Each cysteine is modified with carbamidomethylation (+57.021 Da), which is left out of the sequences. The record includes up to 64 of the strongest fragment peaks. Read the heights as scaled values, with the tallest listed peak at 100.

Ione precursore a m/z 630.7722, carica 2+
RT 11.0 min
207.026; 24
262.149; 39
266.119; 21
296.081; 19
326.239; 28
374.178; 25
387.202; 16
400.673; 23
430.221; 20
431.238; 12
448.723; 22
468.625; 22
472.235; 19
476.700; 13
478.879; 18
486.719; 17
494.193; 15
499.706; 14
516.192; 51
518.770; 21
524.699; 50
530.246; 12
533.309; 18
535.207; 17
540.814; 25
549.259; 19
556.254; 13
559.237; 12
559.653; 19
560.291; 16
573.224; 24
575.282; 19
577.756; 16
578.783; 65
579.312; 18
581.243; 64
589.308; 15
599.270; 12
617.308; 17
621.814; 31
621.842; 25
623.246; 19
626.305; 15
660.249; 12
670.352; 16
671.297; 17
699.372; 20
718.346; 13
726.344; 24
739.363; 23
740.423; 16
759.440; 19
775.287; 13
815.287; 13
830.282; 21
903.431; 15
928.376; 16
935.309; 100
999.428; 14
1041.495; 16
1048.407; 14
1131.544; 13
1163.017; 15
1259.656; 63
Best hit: VLICDSSDHQS
Chance of being right: 99%
Competing matches: none in contention
PTMs: only the fixed ones | Molecular formula: C50H81N15O21S | Mass error: -12.2 ppm | Matched intensity: 26% | Bonds covered: 6 of 10 | Precursor neutral mass: 1259.530 Da
Peaks accounted for: [(326.239, "b3"), (387.202, "int LIC"), (516.192, "y9-NH3(2+)"), (524.699, "y9(2+)"), (573.224, "y5"), (581.243, "y10(2+)"), (660.249, "y6"), (775.287, "y7"), (935.309, "y8"), (1048.407, "y9")]

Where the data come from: Peptides were generated by digestion with trypsin.